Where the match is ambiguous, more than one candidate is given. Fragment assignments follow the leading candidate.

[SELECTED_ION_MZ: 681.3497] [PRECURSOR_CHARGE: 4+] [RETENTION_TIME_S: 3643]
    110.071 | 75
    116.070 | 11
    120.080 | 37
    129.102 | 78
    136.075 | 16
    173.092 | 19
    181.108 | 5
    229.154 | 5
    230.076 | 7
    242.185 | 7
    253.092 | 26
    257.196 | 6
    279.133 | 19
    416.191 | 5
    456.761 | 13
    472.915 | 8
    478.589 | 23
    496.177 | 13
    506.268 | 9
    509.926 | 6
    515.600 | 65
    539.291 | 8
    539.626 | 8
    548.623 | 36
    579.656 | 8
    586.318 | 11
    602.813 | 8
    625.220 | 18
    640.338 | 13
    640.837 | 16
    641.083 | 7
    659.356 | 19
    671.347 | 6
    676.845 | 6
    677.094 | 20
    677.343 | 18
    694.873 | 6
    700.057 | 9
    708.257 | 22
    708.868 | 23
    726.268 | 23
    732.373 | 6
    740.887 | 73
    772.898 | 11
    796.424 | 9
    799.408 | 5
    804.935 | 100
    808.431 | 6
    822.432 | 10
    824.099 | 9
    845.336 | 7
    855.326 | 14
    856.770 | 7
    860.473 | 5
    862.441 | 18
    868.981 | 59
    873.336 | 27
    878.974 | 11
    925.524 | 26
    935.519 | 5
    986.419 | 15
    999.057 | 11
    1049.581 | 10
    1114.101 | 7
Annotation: Imm-H = 110.071, Imm-F = 120.080, Imm-Y = 136.075, DN internal = 230.076, LK internal = 242.185, b2 = 253.092, KK internal = 257.196, y2 = 279.133, y3 = 416.191, y7++ = 456.761, b4 = 496.177, y13+++ = 579.656, y9++ = 602.813, b5 = 625.220, y10++ = 659.356, parent-H2O++++ = 676.845, parent-NH3++++ = 677.094, parent-NH3++++ isotope = 677.343, y16+++ = 700.057, b6-H2O = 708.257, b6 = 726.268, y11-NH3++ = 732.373, y11++ = 740.887, y12-NH3++ = 796.424, y12++ = 804.935, y19+++ = 824.099, a7 = 845.336, b7-H2O = 855.326, y13-NH3++ = 860.473, y20+++ = 862.441, y13++ = 868.981, b7 = 873.336, y14++ = 925.524, b8 = 986.419, y15++ = 999.057, y16++ = 1049.581, y17++ = 1114.101
Top candidate: HDNEETFLKKYLYEIARRHPY - 99%
Chemical formula: C125H184N34O35
Calculated monoisotopic mass: 2721.3663 Da
Protein match: Albumin (ALB, P02768)

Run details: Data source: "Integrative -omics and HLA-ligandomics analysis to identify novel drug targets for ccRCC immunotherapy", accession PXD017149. The sample material stems from Homo sapiens. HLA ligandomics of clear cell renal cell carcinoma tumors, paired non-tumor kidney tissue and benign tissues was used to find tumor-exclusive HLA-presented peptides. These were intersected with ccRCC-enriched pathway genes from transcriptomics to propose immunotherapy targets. Experimental condition: material: tumor tissue; clinical group: clear cell renal cell carcinoma; extract: HLA class II peptides (Tü39 and L243 immunoprecipitation). Proteolytic digestion was not part of the sample preparation. MS/MS on LTQ Orbitrap, fragmentation by HCD.